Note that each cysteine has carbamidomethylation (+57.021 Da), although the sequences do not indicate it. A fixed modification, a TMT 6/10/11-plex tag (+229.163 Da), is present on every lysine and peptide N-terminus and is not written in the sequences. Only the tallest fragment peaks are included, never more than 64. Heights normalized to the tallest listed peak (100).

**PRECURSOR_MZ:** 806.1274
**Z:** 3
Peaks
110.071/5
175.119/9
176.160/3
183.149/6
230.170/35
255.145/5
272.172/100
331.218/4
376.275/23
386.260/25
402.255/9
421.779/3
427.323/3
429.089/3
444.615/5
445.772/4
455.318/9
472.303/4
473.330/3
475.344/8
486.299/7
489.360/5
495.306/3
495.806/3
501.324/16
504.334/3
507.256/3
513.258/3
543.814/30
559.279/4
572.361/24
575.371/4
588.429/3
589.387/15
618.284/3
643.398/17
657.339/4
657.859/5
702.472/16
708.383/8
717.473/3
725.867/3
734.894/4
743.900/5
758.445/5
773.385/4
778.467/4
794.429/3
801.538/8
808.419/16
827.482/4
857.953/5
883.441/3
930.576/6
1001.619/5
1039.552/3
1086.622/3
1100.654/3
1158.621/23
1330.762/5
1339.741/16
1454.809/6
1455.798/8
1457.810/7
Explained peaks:
376.275 y1 +K
475.344 y2 +V
589.387 y3 +N
702.472 y4 +L
801.538 y5 +V
930.576 y6 +E
1001.619 y7 +A
1330.762 y11
386.260 b3^2 +KSP
421.779 b4^2 +A
486.299 b5^2 +E
1086.622 b6 +N(+0.98)
543.814 b6^2
657.859 b9^2 +GGN
708.383 b10^2 +T
743.900 b11^2 +A
808.419 b12^2 +E
857.953 b13^2 +V
572.361 y3-NH3
734.894 b11-H2O^2
230.170 intact tag
Best candidate: KSPAEN(+0.98)GGNTAEVLNVK, high, 99%
Mods: deamidation on N6 | Formula: C96[13C]12H181N24[15N]3O34 | Precursor mass error: +1.1 ppm | Bond coverage: 12 of 16 | Observed mass: 2415.360 Da | Residues the ladder does not order: K1-P3, G7-N9

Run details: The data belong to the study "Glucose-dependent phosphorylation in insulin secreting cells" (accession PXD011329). The sample was sourced from Rattus norvegicus. Conditions of this sample: strain: INS-1E; material: cell lysate; medium: Krebs-Ringer bicarbonate HEPES buffer; multiplexed conditions: high glucose 16.7 mM and low glucose 2.5 mM at 5, 30 and 60 min. The protein sample was treated with trypsin for digestion. The instrument was LTQ Orbitrap Elite.